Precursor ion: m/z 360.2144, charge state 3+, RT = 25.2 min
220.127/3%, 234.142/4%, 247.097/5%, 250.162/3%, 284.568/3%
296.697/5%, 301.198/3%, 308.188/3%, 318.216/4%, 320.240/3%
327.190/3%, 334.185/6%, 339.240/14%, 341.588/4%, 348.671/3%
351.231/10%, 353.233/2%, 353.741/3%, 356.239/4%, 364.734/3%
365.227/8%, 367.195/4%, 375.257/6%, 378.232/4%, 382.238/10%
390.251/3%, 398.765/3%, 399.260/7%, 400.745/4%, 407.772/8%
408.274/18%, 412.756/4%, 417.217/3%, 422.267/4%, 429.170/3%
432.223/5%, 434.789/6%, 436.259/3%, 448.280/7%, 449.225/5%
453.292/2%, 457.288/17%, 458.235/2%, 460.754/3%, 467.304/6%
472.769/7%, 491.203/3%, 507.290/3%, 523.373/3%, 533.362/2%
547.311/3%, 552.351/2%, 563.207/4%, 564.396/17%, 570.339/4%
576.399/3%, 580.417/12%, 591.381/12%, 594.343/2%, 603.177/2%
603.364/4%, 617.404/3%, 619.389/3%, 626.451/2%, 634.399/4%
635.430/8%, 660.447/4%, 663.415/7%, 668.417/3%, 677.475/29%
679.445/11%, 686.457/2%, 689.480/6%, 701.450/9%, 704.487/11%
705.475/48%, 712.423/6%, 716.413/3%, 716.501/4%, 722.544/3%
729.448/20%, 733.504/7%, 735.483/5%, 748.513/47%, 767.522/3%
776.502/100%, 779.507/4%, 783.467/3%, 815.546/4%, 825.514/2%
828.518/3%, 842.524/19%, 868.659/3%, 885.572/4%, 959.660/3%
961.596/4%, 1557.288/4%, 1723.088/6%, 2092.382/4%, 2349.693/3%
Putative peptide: MELIIGKKF (confidence 65%) / VPPAAFPAPLV (confidence 10%) / anything else (confidence 25%)
Peaks accounted for (top candidate): [(422.27, "y(3)"), (296.70, "y(5) 2+"), (705.48, "y(6)"), (353.23, "y(6) 2+"), (457.29, "b(8) 2+"), (448.28, "b(8)-H2O 2+")]

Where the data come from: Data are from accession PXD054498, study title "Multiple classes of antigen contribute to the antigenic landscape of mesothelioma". Organism: Homo sapiens. Recorded for this sample: material: pleural effusion cells; clinical group: epithelioid malignant pleural mesothelioma; extract: HLA class I peptides (W6/32 immunoprecipitation). The analysis was done without digesting the sample with a protease. Instrument = Bruker Daltonics timsTOF series.